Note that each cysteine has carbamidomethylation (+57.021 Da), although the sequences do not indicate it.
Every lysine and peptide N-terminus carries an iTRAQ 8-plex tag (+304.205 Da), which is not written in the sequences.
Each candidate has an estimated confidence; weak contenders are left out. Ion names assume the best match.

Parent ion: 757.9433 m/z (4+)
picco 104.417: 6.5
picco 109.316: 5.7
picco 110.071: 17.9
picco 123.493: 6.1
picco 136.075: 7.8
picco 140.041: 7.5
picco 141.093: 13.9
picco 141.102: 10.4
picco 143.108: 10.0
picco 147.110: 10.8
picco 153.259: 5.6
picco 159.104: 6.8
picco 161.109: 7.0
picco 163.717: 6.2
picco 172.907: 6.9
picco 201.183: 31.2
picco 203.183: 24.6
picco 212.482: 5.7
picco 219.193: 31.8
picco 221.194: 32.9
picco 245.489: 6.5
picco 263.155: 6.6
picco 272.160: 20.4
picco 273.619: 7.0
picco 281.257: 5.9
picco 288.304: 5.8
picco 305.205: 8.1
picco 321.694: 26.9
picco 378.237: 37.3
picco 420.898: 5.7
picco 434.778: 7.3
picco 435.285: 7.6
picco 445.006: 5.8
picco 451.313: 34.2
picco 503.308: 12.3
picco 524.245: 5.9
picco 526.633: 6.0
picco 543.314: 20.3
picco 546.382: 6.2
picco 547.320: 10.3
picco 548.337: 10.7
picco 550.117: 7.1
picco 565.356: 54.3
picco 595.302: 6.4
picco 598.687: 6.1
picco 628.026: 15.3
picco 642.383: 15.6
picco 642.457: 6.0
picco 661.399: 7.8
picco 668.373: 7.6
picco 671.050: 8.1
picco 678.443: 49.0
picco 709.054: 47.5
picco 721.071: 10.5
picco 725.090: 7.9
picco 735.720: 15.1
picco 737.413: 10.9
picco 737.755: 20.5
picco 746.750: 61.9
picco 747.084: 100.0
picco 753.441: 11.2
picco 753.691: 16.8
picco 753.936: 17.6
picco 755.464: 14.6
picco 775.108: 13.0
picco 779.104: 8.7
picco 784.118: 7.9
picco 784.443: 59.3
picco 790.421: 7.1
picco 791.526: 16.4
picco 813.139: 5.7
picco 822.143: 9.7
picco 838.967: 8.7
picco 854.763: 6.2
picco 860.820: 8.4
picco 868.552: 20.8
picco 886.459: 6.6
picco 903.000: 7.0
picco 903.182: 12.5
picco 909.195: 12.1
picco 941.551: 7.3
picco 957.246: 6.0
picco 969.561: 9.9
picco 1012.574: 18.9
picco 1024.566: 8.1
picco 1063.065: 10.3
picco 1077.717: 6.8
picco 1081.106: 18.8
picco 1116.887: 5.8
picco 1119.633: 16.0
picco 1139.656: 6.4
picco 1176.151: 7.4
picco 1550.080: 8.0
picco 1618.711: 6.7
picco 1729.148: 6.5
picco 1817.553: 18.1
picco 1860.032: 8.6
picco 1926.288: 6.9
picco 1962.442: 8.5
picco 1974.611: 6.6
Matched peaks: 747.08 is b14(3+)+i; 746.75 is b14(3+); 784.44 is b15(3+); 565.36 is y2; 678.44 is y3; 709.05 is b13(3+); 378.24 is b4(2+); 451.31 is y1; 321.69 is b3(2+); 868.55 is b5; 272.16 is b2(2+); 543.31 is b2; 1012.57 is y12(2+); 1081.11 is y13(2+); 110.07 is Imm-H; 753.94 is prec-NH3(4+)+i; 753.69 is prec-NH3(4+); 791.53 is y4; 1119.63 is b14(2+); 642.38 is b3; 628.03 is b11(3+); 755.46 is b4; 503.31 is b6(2+); 753.44 is prec-H2O(4+); 548.34 is y2-NH3; 721.07 is y13(3+); 1063.07 is b13(2+); 822.14 is b16(3+); 671.05 is b12(3+); 435.29 is b5(2+)+i; 1176.15 is b15(2+); 434.78 is b5(2+); 941.55 is b11(2+); 790.42 is int(NQKD); 263.16 is b2-H2O(2+)
Putative IDs: {"THVILHSNQKDENLLINK": "very strong"}
Chemical formula: C113[13C]21H226N37[15N]3O38
Theoretical neutral mass: 3027.7597 Da
Backbone bonds with an ion: 12 of 17
Precursor neutral mass: 3027.744 Da

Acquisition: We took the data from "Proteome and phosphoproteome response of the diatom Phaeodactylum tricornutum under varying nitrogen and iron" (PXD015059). Sample from Phaeodactylum tricornutum. Sample details: material: cells; fraction: fraction 3. The mass spectrometer was LTQ Orbitrap Velos.